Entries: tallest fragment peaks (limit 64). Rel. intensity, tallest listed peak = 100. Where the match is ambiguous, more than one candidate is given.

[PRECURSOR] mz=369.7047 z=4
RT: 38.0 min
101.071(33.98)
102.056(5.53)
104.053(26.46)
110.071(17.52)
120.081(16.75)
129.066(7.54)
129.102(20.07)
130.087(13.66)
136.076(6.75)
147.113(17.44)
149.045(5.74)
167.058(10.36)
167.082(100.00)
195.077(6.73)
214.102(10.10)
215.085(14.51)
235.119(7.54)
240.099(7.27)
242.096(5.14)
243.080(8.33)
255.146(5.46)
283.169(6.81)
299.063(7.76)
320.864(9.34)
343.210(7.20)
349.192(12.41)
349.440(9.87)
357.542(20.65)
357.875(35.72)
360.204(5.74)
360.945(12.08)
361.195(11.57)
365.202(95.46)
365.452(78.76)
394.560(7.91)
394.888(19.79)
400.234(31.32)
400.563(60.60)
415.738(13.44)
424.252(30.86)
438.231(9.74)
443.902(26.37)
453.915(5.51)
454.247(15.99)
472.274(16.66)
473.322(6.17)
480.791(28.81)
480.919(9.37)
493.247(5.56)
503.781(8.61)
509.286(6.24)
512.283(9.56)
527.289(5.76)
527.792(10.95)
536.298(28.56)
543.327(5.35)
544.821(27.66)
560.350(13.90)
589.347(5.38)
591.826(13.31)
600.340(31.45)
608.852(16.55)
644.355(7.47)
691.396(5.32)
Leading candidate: QMQQIRMSLRGK - 99%
Precursor error: +2.4 ppm; Matched intensity: 48%; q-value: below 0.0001; Protein: Large ribosomal subunit protein uL10 (Rplp0, P14869); Location: 39-50; Species: Mus musculus; Measured neutral mass: 1474.790 Da
Fragment matches:
101.07	a1
104.05	immonium M
129.10	y1-18
130.09	y1-17
147.11	y1
242.10	b2-18
243.08	b2-17
283.17	y7^3+
320.86	y8^3+
343.21	y3-17
365.20	p-18^4+
365.45	p-17^4+
415.74	y7-17^2+
424.25	y7^2+
443.90	b11^3+
472.27	y8-17^2+
473.32	y4
480.79	y8^2+
493.25	b8-18^2+
543.33	y5-17
544.82	y9^2+
560.35	y5
600.34	y10-17^2+
608.85	y10^2+
691.40	y6

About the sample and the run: Sample: Mus musculus. Conditions of this sample: strain: C57BL/10J; extract: SDS lysate, MED FASP LysC and trypsin digest. Digested with trypsin. The instrument was Q Exactive HF, and the fragmentation method was HCD.